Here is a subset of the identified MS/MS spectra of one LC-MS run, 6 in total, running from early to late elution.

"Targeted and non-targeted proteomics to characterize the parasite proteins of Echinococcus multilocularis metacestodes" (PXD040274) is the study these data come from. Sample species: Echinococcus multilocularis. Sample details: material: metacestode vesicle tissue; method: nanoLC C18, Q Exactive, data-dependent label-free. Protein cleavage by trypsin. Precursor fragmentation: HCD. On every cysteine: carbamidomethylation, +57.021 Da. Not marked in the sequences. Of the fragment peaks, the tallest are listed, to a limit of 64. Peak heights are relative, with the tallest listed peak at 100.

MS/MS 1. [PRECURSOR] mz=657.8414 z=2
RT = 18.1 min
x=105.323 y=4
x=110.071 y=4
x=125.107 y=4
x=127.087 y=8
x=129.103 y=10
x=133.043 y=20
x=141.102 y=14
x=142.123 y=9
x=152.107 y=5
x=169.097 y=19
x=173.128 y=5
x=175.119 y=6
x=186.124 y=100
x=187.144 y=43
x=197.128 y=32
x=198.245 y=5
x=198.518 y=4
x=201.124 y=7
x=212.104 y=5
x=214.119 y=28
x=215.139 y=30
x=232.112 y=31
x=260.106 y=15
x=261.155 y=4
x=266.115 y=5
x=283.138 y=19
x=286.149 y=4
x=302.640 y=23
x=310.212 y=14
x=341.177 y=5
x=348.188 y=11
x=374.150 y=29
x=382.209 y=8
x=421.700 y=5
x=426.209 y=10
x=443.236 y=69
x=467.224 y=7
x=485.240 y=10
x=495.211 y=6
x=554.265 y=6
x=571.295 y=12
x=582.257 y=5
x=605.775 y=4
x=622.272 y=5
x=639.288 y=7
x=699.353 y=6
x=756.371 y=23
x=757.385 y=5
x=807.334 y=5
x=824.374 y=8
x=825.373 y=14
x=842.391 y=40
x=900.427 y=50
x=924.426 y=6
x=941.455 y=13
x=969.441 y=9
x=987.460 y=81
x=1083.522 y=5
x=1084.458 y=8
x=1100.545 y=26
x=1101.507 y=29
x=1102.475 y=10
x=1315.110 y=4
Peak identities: 175.119 = y1 | 443.236 = y4 | 571.295 = y5 | 699.353 = y6 | 756.371 = y7 | 900.427 = y9 | 987.460 = y10 | 1100.545 = y11 | 215.139 = b2 | 426.209 = y4-NH3 | 554.265 = y5-NH3 | 969.441 = y10-H2O | 197.128 = b2-H2O | 310.212 = b3-H2O | 187.144 = a2 | 173.128 = LS-CO internal | 201.124 = LS internal | 212.104 = PN internal
Proposed sequence: LTLSGSGQQPNGR - very high, 99%
Precursor error: -0.4 ppm
Probable co-eluting peptide: NVCVWGNHSNK, charge 2, m/z 657.80; its peaks: 214.119 = b2 | 261.155 = y2 | 348.188 = y3 | 374.150 = b3 | 842.391 = y7 | 941.455 = y8

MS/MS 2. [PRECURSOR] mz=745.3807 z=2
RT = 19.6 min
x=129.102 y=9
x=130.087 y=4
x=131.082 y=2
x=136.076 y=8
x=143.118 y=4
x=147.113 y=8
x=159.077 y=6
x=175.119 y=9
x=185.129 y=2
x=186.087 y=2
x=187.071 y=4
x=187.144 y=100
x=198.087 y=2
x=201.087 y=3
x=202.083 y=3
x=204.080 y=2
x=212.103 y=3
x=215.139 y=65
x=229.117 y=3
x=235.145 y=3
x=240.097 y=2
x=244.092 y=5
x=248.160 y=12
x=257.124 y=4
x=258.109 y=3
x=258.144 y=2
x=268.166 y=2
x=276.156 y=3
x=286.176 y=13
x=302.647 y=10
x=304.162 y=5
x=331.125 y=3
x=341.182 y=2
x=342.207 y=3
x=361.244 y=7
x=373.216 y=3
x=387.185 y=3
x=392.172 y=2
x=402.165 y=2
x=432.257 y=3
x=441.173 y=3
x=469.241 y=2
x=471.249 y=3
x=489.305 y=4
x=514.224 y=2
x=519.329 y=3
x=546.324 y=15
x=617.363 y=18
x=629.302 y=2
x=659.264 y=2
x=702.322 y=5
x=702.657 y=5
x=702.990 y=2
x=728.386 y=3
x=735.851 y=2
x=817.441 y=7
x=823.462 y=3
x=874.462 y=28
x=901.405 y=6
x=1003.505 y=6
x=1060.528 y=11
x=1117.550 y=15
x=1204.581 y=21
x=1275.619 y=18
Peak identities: 147.113 = y1 | 248.160 = y2 | 361.244 = y3 | 489.305 = y4 | 546.324 = y5 | 617.363 = y6 | 817.441 = y8 | 874.462 = y9 | 1003.505 = y10 | 1060.528 = y11 | 1117.550 = y12 | 1204.581 = y13 | 1275.619 = y14 | 215.139 = b2 | 286.176 = b3 | 129.102 = y1-H2O | 130.087 = y1-NH3 | 629.302 = y14-H2O++ | 268.166 = b3-H2O | 469.241 = b6-H2O | 187.144 = a2 | 131.082 = AS-CO internal | 159.077 = AS internal | 185.129 = LA internal | 186.087 = GQ internal | 187.071 = GE internal | 201.087 = AE internal | 202.083 = SGG internal | 240.097 = EGA-H2O internal | 244.092 = GGE internal | 257.124 = AGQ internal | 258.109 = EGA internal | 331.125 = SGGE internal
Proposed sequence: TLASGGEGAEAGQITK - very high, 99%
Precursor error: +3.3 ppm

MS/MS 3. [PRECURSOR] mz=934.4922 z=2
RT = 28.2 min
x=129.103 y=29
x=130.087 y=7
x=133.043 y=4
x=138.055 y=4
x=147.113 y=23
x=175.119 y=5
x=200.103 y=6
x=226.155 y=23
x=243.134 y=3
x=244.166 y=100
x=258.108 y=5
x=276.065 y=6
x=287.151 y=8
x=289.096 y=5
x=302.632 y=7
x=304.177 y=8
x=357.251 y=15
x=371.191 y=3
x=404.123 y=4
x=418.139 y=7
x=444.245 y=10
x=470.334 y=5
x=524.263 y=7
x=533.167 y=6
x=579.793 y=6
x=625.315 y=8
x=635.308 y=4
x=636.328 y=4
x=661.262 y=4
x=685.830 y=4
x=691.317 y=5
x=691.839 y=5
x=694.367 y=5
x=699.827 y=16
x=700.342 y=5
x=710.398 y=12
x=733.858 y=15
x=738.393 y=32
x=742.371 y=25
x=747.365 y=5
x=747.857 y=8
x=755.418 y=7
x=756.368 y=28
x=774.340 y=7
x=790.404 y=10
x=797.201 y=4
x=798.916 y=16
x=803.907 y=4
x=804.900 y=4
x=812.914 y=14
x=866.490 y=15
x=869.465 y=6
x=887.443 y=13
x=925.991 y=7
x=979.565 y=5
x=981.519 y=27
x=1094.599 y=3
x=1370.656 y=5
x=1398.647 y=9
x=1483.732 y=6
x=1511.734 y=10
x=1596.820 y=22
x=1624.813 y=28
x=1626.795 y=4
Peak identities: 147.113 = y1 | 244.166 = y2 | 357.251 = y3 | 470.334 = y4 | 304.177 = b2 | 524.263 = b4 | 625.315 = b5 | 738.393 = b6 | 866.490 = b7 | 981.519 = b8 | 635.308 = b10++ | 1398.647 = b11 | 699.827 = b11++ | 1511.734 = b12 | 756.368 = b12++ | 1624.813 = b13 | 812.914 = b13++ | 129.103 = y1-H2O | 130.087 = y1-NH3 | 226.155 = y2-H2O | 869.465 = y7-H2O | 287.151 = b2-NH3 | 691.317 = b11-NH3++ | 747.365 = b12-H2O++ | 747.857 = b12-NH3++ | 803.907 = b13-H2O++ | 710.398 = a6 | 1370.656 = a11 | 1483.732 = a12 | 1596.820 = a13 | 243.134 = EL internal | 258.108 = QE internal | 276.065 = DC internal | 289.096 = CQ internal | 371.191 = QEL internal | 404.123 = DCQ internal | 418.139 = CQE internal | 533.167 = DCQE internal | 133.043 = imm C(cam)
Proposed sequence: FRGYTIKDCQELLPK - very high, 99%
Precursor error: +1.9 ppm

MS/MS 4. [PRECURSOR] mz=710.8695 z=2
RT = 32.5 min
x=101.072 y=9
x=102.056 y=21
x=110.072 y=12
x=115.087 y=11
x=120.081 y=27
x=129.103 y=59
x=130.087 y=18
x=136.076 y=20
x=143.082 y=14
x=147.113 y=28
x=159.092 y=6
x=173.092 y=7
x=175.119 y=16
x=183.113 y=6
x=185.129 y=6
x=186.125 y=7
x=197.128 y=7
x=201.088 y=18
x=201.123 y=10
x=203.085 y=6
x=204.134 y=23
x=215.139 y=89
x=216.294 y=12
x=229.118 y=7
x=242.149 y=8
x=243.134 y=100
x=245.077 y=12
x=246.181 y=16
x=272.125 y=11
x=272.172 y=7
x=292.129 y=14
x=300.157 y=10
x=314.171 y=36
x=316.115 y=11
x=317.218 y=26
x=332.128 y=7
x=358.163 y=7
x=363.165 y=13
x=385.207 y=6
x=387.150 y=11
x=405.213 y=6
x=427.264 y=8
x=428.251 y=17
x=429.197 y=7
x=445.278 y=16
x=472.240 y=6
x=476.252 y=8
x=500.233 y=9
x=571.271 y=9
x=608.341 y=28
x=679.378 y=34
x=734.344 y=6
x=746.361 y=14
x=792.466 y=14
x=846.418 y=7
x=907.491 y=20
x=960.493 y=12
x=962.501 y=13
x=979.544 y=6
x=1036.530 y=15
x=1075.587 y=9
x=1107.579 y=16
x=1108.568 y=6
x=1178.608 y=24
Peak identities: 147.113 = y1 | 204.134 = y2 | 317.218 = y3 | 445.278 = y4 | 608.341 = y5 | 679.378 = y6 | 792.466 = y7 | 907.491 = y8 | 1036.530 = y9 | 1107.579 = y10 | 1178.608 = y11 | 243.134 = b2 | 314.171 = b3 | 385.207 = b4 | 129.103 = y1-H2O | 130.087 = y1-NH3 | 186.125 = y2-H2O | 427.264 = y4-H2O | 428.251 = y4-NH3 | 215.139 = a2 | 115.087 = AA-CO internal | 143.082 = AA internal | 173.092 = EA-CO internal | 185.129 = IA internal | 201.088 = EA internal | 201.123 = DI-CO internal | 229.118 = DI internal | 242.149 = QL internal | 245.077 = ED internal | 272.125 = EAA internal | 292.129 = YQ internal | 300.157 = DIA internal | 316.115 = AED internal | 358.163 = EDI internal | 363.165 = AYQ internal | 387.150 = AAED internal | 405.213 = YQL internal | 429.197 = AEDI internal | 476.252 = IAYQ internal | 101.072 = imm Q | 102.056 = imm E | 136.076 = imm Y
Proposed sequence: IEAAEDIAYQLGK - very high, 99%
Precursor error: -0.1 ppm

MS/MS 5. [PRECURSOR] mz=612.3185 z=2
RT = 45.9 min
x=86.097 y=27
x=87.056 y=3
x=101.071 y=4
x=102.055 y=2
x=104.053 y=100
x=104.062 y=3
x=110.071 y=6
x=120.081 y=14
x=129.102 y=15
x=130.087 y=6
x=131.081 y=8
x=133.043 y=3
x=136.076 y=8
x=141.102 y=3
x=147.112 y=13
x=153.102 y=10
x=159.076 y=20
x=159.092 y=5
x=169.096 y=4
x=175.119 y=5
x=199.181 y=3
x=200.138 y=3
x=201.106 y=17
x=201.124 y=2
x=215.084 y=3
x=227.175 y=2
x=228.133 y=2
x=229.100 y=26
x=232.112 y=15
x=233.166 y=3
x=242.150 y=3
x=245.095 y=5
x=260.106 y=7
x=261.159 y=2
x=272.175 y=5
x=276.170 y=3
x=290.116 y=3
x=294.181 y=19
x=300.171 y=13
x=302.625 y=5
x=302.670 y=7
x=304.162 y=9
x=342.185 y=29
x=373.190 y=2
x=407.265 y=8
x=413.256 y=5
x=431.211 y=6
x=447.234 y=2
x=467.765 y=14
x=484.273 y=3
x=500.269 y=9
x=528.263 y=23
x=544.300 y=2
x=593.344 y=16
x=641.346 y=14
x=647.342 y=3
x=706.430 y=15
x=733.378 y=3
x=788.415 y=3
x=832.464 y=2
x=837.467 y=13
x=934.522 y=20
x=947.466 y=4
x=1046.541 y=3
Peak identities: 147.112 = y1 | 294.181 = y2 | 407.265 = y3 | 593.344 = y4 | 706.430 = y5 | 837.467 = y6 | 934.522 = y7 | 467.765 = y7++ | 159.076 = b2 | 290.116 = b3 | 129.102 = y1-H2O | 130.087 = y1-NH3 | 276.170 = y2-H2O | 131.081 = a2 | 201.106 = MP-CO internal | 229.100 = MP internal | 233.166 = IF-CO internal | 261.159 = IF internal | 272.175 = IW-CO internal | 300.171 = IW internal | 342.185 = PMI internal | 413.256 = IWI internal | 431.211 = MIW internal | 528.263 = PMIW internal | 641.346 = PMIWI internal | 788.415 = PMIWIF internal | 86.097 = imm L/I | 104.053 = imm M | 120.081 = imm F | 159.092 = imm W
Proposed sequence: TGMPMIWIFK - very high, 99%
Precursor error: -1.5 ppm

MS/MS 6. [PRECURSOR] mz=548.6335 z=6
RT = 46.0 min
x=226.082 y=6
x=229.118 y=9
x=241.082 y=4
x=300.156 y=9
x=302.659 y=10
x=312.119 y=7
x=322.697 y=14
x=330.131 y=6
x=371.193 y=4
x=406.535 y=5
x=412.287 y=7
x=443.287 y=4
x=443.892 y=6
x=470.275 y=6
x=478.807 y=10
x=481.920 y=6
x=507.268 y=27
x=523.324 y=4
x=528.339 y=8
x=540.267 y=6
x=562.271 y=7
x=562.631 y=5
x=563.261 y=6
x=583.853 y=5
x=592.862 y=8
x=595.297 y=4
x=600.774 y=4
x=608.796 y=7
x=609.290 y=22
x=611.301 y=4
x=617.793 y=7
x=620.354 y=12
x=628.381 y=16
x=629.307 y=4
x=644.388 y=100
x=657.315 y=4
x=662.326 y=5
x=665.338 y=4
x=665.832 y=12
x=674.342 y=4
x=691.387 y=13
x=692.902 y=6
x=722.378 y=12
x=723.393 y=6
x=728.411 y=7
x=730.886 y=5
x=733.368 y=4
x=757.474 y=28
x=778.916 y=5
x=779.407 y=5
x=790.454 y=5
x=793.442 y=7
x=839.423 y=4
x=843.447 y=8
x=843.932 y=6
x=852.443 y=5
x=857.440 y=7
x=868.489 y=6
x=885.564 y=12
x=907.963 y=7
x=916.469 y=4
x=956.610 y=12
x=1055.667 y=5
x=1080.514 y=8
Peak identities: 644.388 = y5 | 322.697 = y5++ | 757.474 = y6 | 885.564 = y7 | 443.287 = y7++ | 956.610 = y8 | 478.807 = y8++ | 1055.667 = y9 | 528.339 = y9++ | 592.862 = y10++ | 628.381 = y11++ | 692.902 = y12++ | 728.411 = y13++ | 617.793 = b11++ | 674.342 = b12++ | 730.886 = b13++ | 916.469 = b16++ | 583.853 = y10-H2O++ | 226.082 = b2-NH3 | 562.271 = b5-H2O | 563.261 = b5-NH3 | 662.326 = b6-NH3 | 733.368 = b7-NH3 | 1080.514 = b10-NH3 | 540.267 = b10-H2O++ | 608.796 = b11-H2O++ | 609.290 = b11-NH3++ | 665.338 = b12-H2O++ | 665.832 = b12-NH3++ | 722.378 = b13-NH3++ | 778.916 = b14-NH3++ | 843.447 = b15-NH3++ | 907.963 = b16-NH3++ | 300.156 = AEV internal | 312.119 = EEA-H2O internal | 330.131 = EEA internal | 371.193 = AEVA internal | 470.275 = PPFK internal
Proposed sequence: QNVTHVASPYHILLEEAEAEVAKLPPFKR - high, 90%
Precursor error: +1.9 ppm
Probable co-eluting peptide: EVVTEAVEVAIGAGFR, charge 3, m/z 549.63; its peaks: 229.118 = b2 | 507.268 = y5 | 620.354 = y6 | 691.387 = y7 | 790.454 = y8